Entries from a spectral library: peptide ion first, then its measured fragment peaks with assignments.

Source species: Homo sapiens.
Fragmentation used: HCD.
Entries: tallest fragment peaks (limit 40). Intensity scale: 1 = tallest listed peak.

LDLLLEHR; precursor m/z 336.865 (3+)
(110.071, 0.06) (immonium H)
(120.081, 0.05)
(128.070, 0.04)
(129.102, 0.14)
(141.102, 0.06)
(156.102, 0.04)
(157.133, 0.05)
(175.119, 0.31) (y1+)
(183.113, 0.17)
(199.180, 0.27) (int. LL-CO)
(201.123, 0.90) (a2+)
(207.113, 0.06)
(227.175, 0.12) (int. LL)
(229.118, 0.50) (b2+)
(249.187, 0.06)
(272.149, 0.22)
(277.655, 0.07) (y4++)
(295.151, 0.04) (y2-NH3+)
(299.866, 0.05)
(305.991, 0.05)
(312.177, 0.58) (y2+)
(333.191, 0.04)
(334.197, 0.20) (y5++)
(342.202, 0.12) (b3+)
(390.739, 0.04) (y6++)
(423.208, 0.06) (y3-H2O+)
(436.274, 0.05)
(441.220, 0.43) (y3+)
(448.251, 0.04) (y7++)
(449.299, 0.07)
(488.320, 0.10)
(531.291, 0.14)
(537.283, 0.07)
(543.296, 0.06)
(554.303, 1.00) (y4+)
(601.399, 0.10)
(644.376, 0.06)
(667.387, 0.59) (y5+)
(729.497, 0.05)
(800.534, 0.04)
Est. probability: 99%